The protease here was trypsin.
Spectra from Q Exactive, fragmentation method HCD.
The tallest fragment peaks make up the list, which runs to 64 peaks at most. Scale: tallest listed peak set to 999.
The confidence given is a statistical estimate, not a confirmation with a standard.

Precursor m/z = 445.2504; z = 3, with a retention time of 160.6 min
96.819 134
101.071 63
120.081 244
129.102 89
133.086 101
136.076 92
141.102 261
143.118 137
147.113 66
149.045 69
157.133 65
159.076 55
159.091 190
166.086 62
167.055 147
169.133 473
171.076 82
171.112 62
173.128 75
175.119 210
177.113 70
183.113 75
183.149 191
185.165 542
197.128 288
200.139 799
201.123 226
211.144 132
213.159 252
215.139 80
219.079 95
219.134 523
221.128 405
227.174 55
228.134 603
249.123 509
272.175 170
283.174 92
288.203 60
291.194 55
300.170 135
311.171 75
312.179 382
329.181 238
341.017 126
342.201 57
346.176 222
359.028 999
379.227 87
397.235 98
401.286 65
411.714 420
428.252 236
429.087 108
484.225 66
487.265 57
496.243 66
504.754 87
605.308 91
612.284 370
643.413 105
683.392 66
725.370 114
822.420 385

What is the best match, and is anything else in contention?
{"LVIWPLGAGDHR": "99%"}

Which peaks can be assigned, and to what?
159.091 = imm. W; 175.119 = y1+; 185.165 = a2+; 213.159 = b2+; 312.179 = y2+; 411.714 = y8++; 484.225 = y4+; 496.243 = y9-NH3++; 504.754 = y9++; 612.284 = y6+; 725.370 = y7+; 822.420 = y8+

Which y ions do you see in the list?
y1, y2, y4, y6, y7, y8 and y9.

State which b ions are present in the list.
b2.